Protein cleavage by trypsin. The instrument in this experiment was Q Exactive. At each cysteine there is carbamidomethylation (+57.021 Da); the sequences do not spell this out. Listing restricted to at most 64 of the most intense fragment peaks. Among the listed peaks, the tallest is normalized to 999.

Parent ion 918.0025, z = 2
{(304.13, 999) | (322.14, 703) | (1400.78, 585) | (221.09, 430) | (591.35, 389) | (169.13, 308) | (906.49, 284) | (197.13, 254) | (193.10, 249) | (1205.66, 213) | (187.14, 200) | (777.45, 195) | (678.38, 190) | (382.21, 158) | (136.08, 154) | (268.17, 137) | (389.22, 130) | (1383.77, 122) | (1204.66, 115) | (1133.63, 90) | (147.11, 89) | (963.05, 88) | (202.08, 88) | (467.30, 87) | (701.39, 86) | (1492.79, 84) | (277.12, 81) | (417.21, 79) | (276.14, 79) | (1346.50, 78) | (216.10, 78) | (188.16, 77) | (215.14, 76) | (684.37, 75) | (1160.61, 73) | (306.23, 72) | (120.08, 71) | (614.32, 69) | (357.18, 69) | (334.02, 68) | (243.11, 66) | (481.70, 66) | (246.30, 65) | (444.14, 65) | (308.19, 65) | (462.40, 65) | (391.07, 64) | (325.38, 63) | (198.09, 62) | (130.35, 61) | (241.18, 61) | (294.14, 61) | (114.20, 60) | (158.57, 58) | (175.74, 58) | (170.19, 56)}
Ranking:
  GYTIPVANIEVSPFTVK (0.99)
Chemical formula: C86H135N19O25
Calculated mass: 1833.9877 Da
Error: +1.5 ppm
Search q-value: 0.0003
Cleavage: one end was not made by the enzyme
Annotated peaks:
- 120.08: F immonium
- 136.08: Y immonium
- 147.11: y1
- 169.13: int PV-CO
- 187.14: int TI-CO
- 193.10: a2
- 197.13: int PV
- 215.14: int TI
- 221.09: b2
- 268.17: int PVA
- 294.14: a3
- 304.13: b3-H2O
- 322.14: b3
- 357.18: int NIE
- 382.21: int PVAN
- 417.21: b4-H2O
- 591.35: y5
- 678.38: y6
- 684.37: b7-H2O
- 777.45: y7
- 906.49: y8
- 1133.63: y10
- 1204.66: y11
- 1400.78: y13